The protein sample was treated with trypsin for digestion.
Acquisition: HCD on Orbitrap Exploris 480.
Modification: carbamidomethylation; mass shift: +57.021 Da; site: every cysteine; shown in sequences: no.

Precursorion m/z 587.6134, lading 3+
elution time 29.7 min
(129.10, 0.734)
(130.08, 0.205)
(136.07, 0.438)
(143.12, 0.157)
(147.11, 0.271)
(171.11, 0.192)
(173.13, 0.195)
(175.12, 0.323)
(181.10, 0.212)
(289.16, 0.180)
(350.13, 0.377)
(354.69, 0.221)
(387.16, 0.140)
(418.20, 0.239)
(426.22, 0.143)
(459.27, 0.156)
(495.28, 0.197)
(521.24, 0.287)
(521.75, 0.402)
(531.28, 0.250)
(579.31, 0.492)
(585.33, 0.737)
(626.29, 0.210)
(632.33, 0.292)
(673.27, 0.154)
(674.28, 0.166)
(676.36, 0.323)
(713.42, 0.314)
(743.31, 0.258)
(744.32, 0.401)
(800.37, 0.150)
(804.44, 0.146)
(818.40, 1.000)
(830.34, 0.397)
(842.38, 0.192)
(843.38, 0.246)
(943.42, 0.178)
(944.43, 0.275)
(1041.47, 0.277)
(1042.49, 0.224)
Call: HLIM[+15.9949]DM[+15.9949]GIGETLEGGR
ID confidence: 99%
PTMs: oxidation on M4 and oxidation on M6
Elemental formula: C72H121N21O26S2
Monoisotopic mass: 1759.8233 Da
Error: -2.8 ppm
Matched intensity: 29%
Residues whose order the peaks leave open: H1-D5, G9-E10
Fragment ions:
818.40: y8
830.34: b7
175.12: y1
632.33: y6
531.28: y5
418.20: y4
626.29: b5
289.16: y3
943.42: b8
800.37: y8-H2O
387.16: b6²⁺